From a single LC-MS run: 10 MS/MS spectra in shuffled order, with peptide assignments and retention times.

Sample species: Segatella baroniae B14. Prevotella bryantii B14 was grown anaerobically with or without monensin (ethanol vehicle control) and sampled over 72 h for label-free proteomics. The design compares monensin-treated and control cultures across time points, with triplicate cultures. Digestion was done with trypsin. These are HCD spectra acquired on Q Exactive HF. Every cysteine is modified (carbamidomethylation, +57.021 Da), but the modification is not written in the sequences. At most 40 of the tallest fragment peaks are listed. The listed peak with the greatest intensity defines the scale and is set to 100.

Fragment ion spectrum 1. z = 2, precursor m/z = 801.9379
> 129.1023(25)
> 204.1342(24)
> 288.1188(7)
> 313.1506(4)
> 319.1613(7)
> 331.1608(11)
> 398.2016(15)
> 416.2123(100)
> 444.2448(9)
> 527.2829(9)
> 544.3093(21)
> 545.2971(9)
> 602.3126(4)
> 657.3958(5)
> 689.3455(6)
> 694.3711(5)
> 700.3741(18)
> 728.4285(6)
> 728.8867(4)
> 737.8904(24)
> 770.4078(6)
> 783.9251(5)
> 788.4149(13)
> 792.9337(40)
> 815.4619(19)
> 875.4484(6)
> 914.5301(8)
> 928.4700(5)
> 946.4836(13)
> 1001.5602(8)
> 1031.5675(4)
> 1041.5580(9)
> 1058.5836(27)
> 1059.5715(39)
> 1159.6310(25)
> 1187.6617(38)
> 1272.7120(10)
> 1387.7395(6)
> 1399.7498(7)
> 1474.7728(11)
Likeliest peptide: KSDLTGSVSALKPDGK
Assignment confidence: firm, 99%
Peak identities: y1-H2O at 129.1023; y2 at 204.1342; b3-H2O at 313.1506; y3 at 319.1613; b3 at 331.1608; y4-H2O at 398.2016; y4 at 416.2123; b4 at 444.2448; b5-H2O at 527.2829; y5 at 544.3093; b5 at 545.2971; b6 at 602.3126; y6 at 657.3958; b7 at 689.3455; y14++ at 694.3711; b14++ at 700.3741; y7 at 728.4285; b15++ at 728.8867; y15++ at 737.8904; b8-H2O at 770.4078; b8 at 788.4149; precursor-H2O++ at 792.9337; y8 at 815.4619; b9 at 875.4484; y9 at 914.5301; b10-H2O at 928.4700; b10 at 946.4836; y10 at 1001.5602; a11 at 1031.5675; b11-H2O at 1041.5580; y11 at 1058.5836; b11 at 1059.5715; y12 at 1159.6310; b12 at 1187.6617; y13 at 1272.7120; y14 at 1387.7395; b14 at 1399.7498; y15 at 1474.7728
RT (min): 42.9

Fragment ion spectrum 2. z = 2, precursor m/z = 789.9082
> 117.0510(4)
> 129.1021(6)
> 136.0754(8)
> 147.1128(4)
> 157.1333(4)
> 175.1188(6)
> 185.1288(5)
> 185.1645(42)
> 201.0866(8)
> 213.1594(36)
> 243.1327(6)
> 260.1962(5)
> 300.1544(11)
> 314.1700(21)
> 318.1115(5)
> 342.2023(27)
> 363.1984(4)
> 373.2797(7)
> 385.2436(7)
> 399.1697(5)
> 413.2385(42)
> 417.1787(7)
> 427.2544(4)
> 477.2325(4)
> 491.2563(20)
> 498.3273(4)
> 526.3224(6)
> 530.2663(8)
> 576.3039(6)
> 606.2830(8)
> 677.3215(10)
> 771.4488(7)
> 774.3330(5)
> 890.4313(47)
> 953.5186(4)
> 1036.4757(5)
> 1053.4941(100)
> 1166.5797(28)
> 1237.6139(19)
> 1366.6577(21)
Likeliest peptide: VIEAIYVNADQTSR
Assignment confidence: firm, 99%
Peak identities: Imm-Y at 136.0754; internal AI-CO at 157.1333; y1 at 175.1188; internal AI at 185.1288; a2 at 185.1645; internal EA at 201.0866; b2 at 213.1594; internal IE at 243.1327; internal IEA at 314.1700; b3 at 342.2023; y3 at 363.1984; a4 at 385.2436; b4 at 413.2385; internal IEAI at 427.2544; internal EAIY at 477.2325; y4 at 491.2563; a5 at 498.3273; b5 at 526.3224; y5 at 606.2830; y6 at 677.3215; y7-NH3 at 774.3330; y8 at 890.4313; y9-NH3 at 1036.4757; y9 at 1053.4941; y10 at 1166.5797; y11 at 1237.6139; y12 at 1366.6577
RT (min): 54.4

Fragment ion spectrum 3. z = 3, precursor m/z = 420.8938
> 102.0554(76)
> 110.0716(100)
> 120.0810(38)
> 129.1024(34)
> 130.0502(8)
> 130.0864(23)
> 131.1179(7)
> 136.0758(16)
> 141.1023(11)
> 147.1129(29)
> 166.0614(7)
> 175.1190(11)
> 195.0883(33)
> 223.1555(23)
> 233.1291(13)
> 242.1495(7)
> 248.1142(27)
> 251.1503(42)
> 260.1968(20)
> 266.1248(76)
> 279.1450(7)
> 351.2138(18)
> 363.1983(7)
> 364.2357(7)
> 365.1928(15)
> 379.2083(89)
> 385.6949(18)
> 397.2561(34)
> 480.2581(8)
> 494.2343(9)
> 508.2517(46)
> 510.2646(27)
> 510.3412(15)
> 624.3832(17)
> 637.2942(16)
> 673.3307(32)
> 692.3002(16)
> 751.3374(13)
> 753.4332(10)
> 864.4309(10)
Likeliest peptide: HGALEENIHIK
Assignment confidence: firm, 99%
Peak identities: Imm-E at 102.0554; Imm-H at 110.0716; y1-H2O at 129.1024; y1-NH3 at 130.0864; y1 at 147.1129; b2 at 195.0883; internal IH-CO at 223.1555; internal GAL at 242.1495; b3-H2O at 248.1142; internal IH at 251.1503; y2 at 260.1968; b3 at 266.1248; a4 at 351.2138; internal IHI at 364.2357; internal NIH at 365.1928; b4 at 379.2083; y3 at 397.2561; a5 at 480.2581; internal ENIH at 494.2343; b5 at 508.2517; y4 at 510.3412; y5 at 624.3832; b6 at 637.2942; b7 at 751.3374; y6 at 753.4332
RT (min): 39.4

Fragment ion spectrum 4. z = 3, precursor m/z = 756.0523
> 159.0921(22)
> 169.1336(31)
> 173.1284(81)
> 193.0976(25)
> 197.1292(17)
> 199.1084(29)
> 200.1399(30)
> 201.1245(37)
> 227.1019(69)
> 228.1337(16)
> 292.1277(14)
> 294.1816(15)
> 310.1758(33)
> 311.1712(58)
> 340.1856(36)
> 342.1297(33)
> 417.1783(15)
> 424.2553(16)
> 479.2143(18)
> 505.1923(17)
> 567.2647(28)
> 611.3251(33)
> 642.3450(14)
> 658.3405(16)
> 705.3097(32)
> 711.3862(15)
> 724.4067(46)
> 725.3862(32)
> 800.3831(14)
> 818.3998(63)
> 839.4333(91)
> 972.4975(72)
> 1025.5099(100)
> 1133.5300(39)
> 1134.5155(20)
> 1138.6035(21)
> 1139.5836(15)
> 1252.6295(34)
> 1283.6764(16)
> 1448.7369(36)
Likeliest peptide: TVYDPEIPVNIWDLGMIYK
Assignment confidence: firm, 99%
Peak identities: Imm-W at 159.0921; internal PV-CO at 169.1336; a2 at 173.1284; internal PV at 197.1292; internal PE-CO at 199.1084; internal NI-CO at 200.1399; b2 at 201.1245; internal PE at 227.1019; internal NI at 228.1337; y2 at 310.1758; internal PVN at 311.1712; internal PEI at 340.1856; internal DPE at 342.1297; internal DLGM at 417.1783; internal IPVN at 424.2553; b4 at 479.2143; internal YDPE at 505.1923; y5 at 611.3251; b6 at 705.3097; y6 at 724.4067; b7-H2O at 800.3831; b7 at 818.3998; y7 at 839.4333; y8 at 1025.5099; y9 at 1138.6035; y10 at 1252.6295; y12 at 1448.7369
RT (min): 90.5

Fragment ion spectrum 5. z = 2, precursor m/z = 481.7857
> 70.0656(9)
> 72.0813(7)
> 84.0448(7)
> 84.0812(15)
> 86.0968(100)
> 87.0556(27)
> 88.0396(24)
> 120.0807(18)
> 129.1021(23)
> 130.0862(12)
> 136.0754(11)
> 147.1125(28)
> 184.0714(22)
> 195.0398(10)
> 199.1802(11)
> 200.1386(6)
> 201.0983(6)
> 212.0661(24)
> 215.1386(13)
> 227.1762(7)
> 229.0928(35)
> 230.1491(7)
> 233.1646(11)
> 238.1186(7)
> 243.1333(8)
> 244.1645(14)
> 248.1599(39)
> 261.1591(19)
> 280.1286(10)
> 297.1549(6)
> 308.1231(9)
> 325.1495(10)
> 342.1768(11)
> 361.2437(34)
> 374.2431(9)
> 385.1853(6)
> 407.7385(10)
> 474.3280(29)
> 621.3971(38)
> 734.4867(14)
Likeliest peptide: NNLFILTK
Assignment confidence: firm, 99%
Peak identities: Imm-K-NH3 at 84.0812; Imm-L/I at 86.0968; a1 at 87.0556; Imm-F at 120.0807; y1-H2O at 129.1021; y1-NH3 at 130.0862; y1 at 147.1125; internal IL-CO at 199.1802; a2 at 201.0983; b2-NH3 at 212.0661; internal LT at 215.1386; internal IL at 227.1762; b2 at 229.0928; y2-H2O at 230.1491; internal LF-CO at 233.1646; y2 at 248.1599; internal LF at 261.1591; b3-NH3 at 325.1495; b3 at 342.1768; y3 at 361.2437; internal LFI at 374.2431; y4 at 474.3280; y5 at 621.3971; y6 at 734.4867
RT (min): 63.2

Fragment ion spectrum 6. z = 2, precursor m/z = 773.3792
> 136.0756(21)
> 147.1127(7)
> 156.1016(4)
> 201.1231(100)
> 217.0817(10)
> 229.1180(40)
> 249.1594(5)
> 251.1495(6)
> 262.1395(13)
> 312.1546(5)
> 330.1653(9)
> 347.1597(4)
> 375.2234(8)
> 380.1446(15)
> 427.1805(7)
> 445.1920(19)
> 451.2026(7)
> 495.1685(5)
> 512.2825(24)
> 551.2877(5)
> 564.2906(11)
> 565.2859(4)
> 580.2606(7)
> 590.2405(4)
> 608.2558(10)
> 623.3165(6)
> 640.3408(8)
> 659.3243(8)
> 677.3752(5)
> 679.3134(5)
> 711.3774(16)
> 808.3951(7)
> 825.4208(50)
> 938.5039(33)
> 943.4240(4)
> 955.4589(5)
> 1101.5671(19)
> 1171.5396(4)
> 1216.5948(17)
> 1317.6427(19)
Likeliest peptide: DITDYINAQHIDK
Assignment confidence: firm, 99%
Peak identities: Imm-Y at 136.0756; y1 at 147.1127; a2 at 201.1231; internal TD at 217.0817; b2 at 229.1180; internal HI at 251.1495; y2 at 262.1395; b3-H2O at 312.1546; b3 at 330.1653; y3 at 375.2234; internal TDY at 380.1446; b4-H2O at 427.1805; b4 at 445.1920; internal NAQH at 451.2026; y4 at 512.2825; y9++ at 551.2877; a5 at 580.2606; b5-H2O at 590.2405; b5 at 608.2558; y5-NH3 at 623.3165; y5 at 640.3408; y11++ at 659.3243; y6 at 711.3774; y7-NH3 at 808.3951; y7 at 825.4208; y8 at 938.5039; y9 at 1101.5671; b10 at 1171.5396; y10 at 1216.5948; y11 at 1317.6427
RT (min): 58.4

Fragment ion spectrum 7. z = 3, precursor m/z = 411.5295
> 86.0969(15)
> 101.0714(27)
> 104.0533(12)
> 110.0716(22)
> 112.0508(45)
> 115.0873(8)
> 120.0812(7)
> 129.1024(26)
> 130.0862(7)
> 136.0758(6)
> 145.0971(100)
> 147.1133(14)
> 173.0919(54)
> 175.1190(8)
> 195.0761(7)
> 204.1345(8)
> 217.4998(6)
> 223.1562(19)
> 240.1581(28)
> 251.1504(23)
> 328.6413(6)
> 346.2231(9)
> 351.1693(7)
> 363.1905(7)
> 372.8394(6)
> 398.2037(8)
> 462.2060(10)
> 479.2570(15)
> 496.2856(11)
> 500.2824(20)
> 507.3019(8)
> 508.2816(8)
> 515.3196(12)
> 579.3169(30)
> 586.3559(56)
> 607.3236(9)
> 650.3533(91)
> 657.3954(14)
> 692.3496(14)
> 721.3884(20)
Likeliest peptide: HILDQM[+15.9949]QM[+15.9949]GK
Assignment confidence: firm, 99%
Peak identities: Imm-L/I at 86.0969; Imm-Q at 101.0714; Imm-M at 104.0533; Imm-H at 110.0716; y1-H2O at 129.1024; y1-NH3 at 130.0862; y1 at 147.1133; y2 at 204.1345; a2 at 223.1562; b2 at 251.1504; b3-H2O at 346.2231; y3 at 351.1693; y4-NH3 at 462.2060; b4 at 479.2570; b5 at 607.3236
Likely interfering peptide: TAAAM[+15.9949]TLK/2 at m/z 411.72, with b2 at 173.0919; y4 at 508.2816; y5 at 579.3169; y6 at 650.3533; y7 at 721.3884
RT (min): 26.7

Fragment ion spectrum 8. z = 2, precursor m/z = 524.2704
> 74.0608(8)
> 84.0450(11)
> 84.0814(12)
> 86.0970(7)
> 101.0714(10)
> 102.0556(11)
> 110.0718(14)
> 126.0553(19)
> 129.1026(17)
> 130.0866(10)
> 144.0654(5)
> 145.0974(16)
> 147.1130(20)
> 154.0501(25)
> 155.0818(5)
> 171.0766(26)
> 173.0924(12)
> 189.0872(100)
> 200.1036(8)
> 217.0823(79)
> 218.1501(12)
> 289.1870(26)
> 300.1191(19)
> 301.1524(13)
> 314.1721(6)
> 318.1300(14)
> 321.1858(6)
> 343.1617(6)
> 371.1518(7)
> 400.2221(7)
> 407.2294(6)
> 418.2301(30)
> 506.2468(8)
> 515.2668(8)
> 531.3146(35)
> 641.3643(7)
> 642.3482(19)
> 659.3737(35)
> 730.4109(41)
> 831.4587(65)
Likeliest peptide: SETAQIEAAK
Assignment confidence: firm, 99%
Peak identities: Imm-T at 74.0608; Imm-E-H2O at 84.0450; Imm-K-NH3 at 84.0814; Imm-L/I at 86.0970; Imm-Q at 101.0714; Imm-E at 102.0556; y1-H2O at 129.1026; y1-NH3 at 130.0866; internal TA-CO at 145.0974; y1 at 147.1130; internal TA-H2O at 155.0818; internal TA at 173.0924; a2 at 189.0872; internal AQ at 200.1036; b2 at 217.0823; y2 at 218.1501; y3 at 289.1870; b3-H2O at 300.1191; internal TAQ at 301.1524; internal IEA at 314.1721; b3 at 318.1300; y6-H2O++ at 321.1858; y4-H2O at 400.2221; y8-H2O++ at 407.2294; y4 at 418.2301; precursor-H2O++ at 515.2668; y5 at 531.3146; y6-H2O at 641.3643; y6-NH3 at 642.3482; y6 at 659.3737; y7 at 730.4109; y8 at 831.4587
RT (min): 30.7

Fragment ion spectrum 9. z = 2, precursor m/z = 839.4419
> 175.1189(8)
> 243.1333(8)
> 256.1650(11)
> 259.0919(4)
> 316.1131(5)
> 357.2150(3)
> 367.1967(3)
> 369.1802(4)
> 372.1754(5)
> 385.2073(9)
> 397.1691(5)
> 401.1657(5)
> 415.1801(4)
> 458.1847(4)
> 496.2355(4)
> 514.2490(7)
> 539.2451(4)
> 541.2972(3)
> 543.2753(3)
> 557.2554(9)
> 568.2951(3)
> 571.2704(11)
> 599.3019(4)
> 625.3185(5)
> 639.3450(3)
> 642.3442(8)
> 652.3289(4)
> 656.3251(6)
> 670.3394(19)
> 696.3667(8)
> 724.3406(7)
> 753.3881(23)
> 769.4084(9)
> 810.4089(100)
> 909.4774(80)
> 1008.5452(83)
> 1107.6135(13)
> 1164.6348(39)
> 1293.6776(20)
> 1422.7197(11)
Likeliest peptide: AAIEEGVVVGGGSTYIR
Assignment confidence: firm, 99%
Peak identities: y1 at 175.1189; internal IE at 243.1333; b3 at 256.1650; internal EE at 259.0919; internal EEG at 316.1131; a4 at 357.2150; b4-H2O at 367.1967; internal IEE at 372.1754; b4 at 385.2073; internal EEGV at 415.1801; b5-H2O at 496.2355; b5 at 514.2490; a6 at 543.2753; b6 at 571.2704; y5 at 639.3450; a7 at 642.3442; b7-H2O at 652.3289; b7 at 670.3394; y6 at 696.3667; y7 at 753.3881; b8 at 769.4084; y8 at 810.4089; y9 at 909.4774; y10 at 1008.5452; y11 at 1107.6135; y12 at 1164.6348; y13 at 1293.6776; y14 at 1422.7197
RT (min): 58.4

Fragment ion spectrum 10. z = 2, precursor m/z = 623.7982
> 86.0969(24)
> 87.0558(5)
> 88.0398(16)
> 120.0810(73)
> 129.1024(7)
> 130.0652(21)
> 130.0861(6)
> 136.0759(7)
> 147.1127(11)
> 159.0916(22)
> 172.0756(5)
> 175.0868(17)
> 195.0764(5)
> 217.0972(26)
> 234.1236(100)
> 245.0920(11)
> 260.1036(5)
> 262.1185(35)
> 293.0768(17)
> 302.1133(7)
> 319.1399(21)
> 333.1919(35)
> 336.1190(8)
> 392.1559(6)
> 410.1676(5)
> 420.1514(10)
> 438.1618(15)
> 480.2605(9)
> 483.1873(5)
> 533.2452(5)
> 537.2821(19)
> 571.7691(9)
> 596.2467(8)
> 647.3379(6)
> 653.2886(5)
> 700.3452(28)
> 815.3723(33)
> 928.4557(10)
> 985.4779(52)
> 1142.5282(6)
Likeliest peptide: NFGIDYGFWK
Assignment confidence: firm, 99%
Peak identities: Imm-L/I at 86.0969; a1 at 87.0558; Imm-D at 88.0398; Imm-F at 120.0810; y1-H2O at 129.1024; y1-NH3 at 130.0861; Imm-Y at 136.0759; y1 at 147.1127; Imm-W at 159.0916; a2 at 234.1236; b2-NH3 at 245.0920; b2 at 262.1185; b3-NH3 at 302.1133; b3 at 319.1399; y2 at 333.1919; internal DYG at 336.1190; y3 at 480.2605; internal DYGF at 483.1873; y4 at 537.2821; y5 at 700.3452; y6 at 815.3723; y7 at 928.4557; y8 at 985.4779
RT (min): 76.2